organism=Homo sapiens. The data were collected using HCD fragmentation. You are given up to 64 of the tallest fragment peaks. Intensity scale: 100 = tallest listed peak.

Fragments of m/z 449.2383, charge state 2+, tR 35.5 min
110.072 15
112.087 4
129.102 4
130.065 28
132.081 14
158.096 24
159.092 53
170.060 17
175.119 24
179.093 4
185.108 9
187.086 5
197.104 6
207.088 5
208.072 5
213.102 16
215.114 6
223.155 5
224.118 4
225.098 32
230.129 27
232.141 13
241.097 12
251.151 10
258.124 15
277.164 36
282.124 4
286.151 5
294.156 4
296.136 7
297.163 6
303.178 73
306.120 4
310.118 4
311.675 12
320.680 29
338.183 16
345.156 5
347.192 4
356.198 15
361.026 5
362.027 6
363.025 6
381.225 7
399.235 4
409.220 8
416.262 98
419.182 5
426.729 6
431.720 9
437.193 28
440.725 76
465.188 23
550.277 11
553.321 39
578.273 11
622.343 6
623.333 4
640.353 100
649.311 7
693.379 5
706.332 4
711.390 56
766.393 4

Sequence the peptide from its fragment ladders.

Taking the precursor at m/z 449.2383 with its charge of 2+, we get a neutral mass of 896.462 Da.

y-ion ladder, read starting at the C-terminus, from H2O plus a proton (19.018):
y1 175.119: +156.101 = R
y2 232.141: +57.022 = G
y3 303.178: +71.037 = A
y4 416.262: +113.084 = L/I
y5 553.321: +137.059 = H
y6 640.353: +87.032 = S
y7 711.390: +71.037 = A
Final y -> MH+: 186.08 = W

b ladder, starting at 1.007 for a proton, read from the N-terminus:
b2 258.124: +257.117 = tentatively A + W, or E + Q, order unknown
b3 345.156: +87.032 = S

Matched to WASHLAGR, 896.462 Da calc. The ladders do not distinguish L from I.

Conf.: high, 99%
Ion assignments:
110.07	immonium H
112.09	immonium R-NH3
159.09	immonium W
175.12	y1
197.10	internal SH-CO
207.09	internal SH-H2O
215.11	y2-NH3
223.16	internal HL-CO
225.10	internal SH
230.13	a2
232.14	y2
251.15	internal HL
258.12	b2
277.16	y5^2
286.15	y3-NH3
296.14	internal ASH
303.18	y3
311.68	y6-H2O^2
320.68	y6^2
338.18	internal SHL
345.16	b3
347.19	y7-H2O^2
356.20	y7^2
399.24	y4-NH3
409.22	internal ASHL
416.26	y4
440.73	precursor-NH3^2
553.32	y5
622.34	y6-H2O
640.35	y6
693.38	y7-H2O
711.39	y7